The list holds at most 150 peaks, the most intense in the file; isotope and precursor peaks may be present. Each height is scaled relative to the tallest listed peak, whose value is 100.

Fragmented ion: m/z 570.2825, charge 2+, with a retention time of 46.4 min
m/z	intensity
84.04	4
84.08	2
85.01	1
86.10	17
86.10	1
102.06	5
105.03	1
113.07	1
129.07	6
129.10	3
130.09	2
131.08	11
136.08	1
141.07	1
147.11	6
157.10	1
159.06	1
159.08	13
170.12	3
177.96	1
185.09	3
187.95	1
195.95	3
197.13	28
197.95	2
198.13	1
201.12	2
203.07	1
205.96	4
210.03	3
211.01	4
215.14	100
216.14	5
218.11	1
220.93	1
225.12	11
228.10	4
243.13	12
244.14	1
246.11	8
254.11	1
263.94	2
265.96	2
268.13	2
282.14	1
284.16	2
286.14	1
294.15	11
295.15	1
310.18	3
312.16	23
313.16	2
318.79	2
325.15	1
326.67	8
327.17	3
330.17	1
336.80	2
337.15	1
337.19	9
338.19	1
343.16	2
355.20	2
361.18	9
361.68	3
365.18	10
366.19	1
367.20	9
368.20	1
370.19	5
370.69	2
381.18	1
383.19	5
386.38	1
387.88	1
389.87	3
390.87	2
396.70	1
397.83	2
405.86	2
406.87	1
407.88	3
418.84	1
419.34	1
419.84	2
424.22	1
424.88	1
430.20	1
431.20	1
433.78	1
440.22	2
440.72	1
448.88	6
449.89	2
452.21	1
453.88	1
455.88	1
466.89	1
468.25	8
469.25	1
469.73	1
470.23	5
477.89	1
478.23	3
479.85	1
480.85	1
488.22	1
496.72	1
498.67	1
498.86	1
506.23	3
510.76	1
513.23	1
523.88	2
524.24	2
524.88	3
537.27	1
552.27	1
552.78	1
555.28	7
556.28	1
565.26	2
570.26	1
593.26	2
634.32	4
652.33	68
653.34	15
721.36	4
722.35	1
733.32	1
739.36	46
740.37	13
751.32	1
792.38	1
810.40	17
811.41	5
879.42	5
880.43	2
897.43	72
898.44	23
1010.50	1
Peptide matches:
  EISASPSTGYK	0.99
PTMs: none
Formula: C49H78N12O19
Calculated mass: 1138.5506 Da
Matched intensity: 78%
Residues whose order the peaks leave open: E1-I2
Peak annotations: 147.11 (y1); 310.18 (y2); 367.20 (y3); 468.25 (y4); 555.28 (y5); 652.33 (y6); 326.67 (y6++); 739.36 (y7); 370.19 (y7++); 810.40 (y8); 897.43 (y9); 243.13 (b2); 330.17 (b3); 129.10 (y1-H2O); 130.09 (y1-NH3); 537.27 (y5-H2O); 634.32 (y6-H2O); 721.36 (y7-H2O); 361.18 (y7-H2O++); 396.70 (y8-H2O++); 879.42 (y9-H2O); 440.22 (y9-H2O++); 225.12 (b2-H2O); 312.16 (b3-H2O); 383.19 (b4-H2O); 470.23 (b5-H2O); 102.06 (a1); 215.14 (a2); 131.08 (SA-CO internal); 141.07 (SA-H2O internal); 157.10 (SP-CO internal); 159.08 (SA internal); 185.09 (SP internal); 201.12 (IS internal); 228.10 (SAS-H2O internal); 246.11 (SAS internal); 268.13 (PST-H2O internal); 286.14 (PST internal); 343.16 (SASP internal); 506.23 (PSTGY internal); 84.04 (immonium E-H2O); 84.08 (immonium K-NH3); 86.10 (immonium L/I); 136.08 (immonium Y); 216.14 (a2 iso1); 244.14 (b2 iso1); 313.16 (b3-H2O iso1); 327.17 (y6++ iso1); 361.68 (y7-H2O++ iso1); 368.20 (y3 iso1); 370.69 (y7++ iso1); 440.72 (y9-H2O++ iso1); 469.25 (y4 iso1); 556.28 (y5 iso1); 653.34 (y6 iso1); 740.37 (y7 iso1); 811.41 (y8 iso1); 880.43 (y9-H2O iso1); 898.44 (y9 iso1)

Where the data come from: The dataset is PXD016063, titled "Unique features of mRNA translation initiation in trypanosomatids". Species in the dataset: Leishmania tarentolae and Trypanosoma cruzi strain CL Brener. Digestion of the proteins employed trypsin. Instrument used: Q Exactive.